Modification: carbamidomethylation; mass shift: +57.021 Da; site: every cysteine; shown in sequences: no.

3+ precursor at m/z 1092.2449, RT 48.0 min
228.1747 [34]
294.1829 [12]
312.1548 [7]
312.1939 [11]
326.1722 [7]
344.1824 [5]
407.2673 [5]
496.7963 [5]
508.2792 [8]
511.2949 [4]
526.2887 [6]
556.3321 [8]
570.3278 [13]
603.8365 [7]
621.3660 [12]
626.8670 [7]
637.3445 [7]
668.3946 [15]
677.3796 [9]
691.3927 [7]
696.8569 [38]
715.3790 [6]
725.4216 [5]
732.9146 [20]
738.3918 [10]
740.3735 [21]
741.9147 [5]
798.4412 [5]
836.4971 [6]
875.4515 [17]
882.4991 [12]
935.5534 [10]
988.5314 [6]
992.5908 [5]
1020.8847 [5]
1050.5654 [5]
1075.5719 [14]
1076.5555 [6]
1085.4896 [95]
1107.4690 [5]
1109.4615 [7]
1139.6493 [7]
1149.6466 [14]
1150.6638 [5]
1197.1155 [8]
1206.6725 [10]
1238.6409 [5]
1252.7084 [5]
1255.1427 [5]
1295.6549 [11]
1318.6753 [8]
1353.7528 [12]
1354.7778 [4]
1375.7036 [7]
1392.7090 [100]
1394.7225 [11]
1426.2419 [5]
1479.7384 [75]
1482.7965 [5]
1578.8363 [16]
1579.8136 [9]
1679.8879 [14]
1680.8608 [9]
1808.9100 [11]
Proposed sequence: DVPLTIKDPAVGFLETVSPGYSIHTYLWR
Probability correct: 0.99
Theoretical neutral mass: 3273.7074 Da
Mass error: +1.7 ppm
Explained intensity: 60%
Bond coverage: 20 of 28
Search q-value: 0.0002
Source protein: Glucosylceramidase (GBA1, F6WDY8)
Location: 558-586
Species: Equus caballus
Order not fixed by the main ion series: D1-V2, L4-T5, K7-D8, P9-A10, T16-V17, Y26-R29
Labelled peaks: {"PLT-H2O internal": 294.1829, "b3": 312.1548, "PLT internal": 312.1939, "LET-H2O internal": 326.1722, "LET internal": 344.1824, "b5-H2O": 508.2792, "b5": 526.2887, "b12++": 603.8365, "b6-H2O": 621.3660, "y4": 637.3445, "PLTIKD internal": 668.3946, "b13++": 677.3796, "y11++": 696.8569, "y5": 738.3918, "y12++": 740.3735, "b15++": 798.4412, "y6": 875.4515, "b8": 882.4991, "y7": 988.5314, "y27+++": 1020.8847, "b10": 1050.5654, "y8": 1075.5719, "b11": 1149.6466, "y21++": 1197.1155, "b12": 1206.6725, "y9": 1238.6409, "y10": 1295.6549, "y23++": 1318.6753, "b13": 1353.7528, "y11-NH3": 1375.7036, "y11": 1392.7090, "y12": 1479.7384, "b16-NH3": 1679.8879, "y15": 1808.9100}

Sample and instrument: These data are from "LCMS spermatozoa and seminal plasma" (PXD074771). The sample material stems from Equus caballus. The sample: material: seminal plasma. The protease here was trypsin. Acquisition details: instrument Q Exactive HF, fragmentation HCD.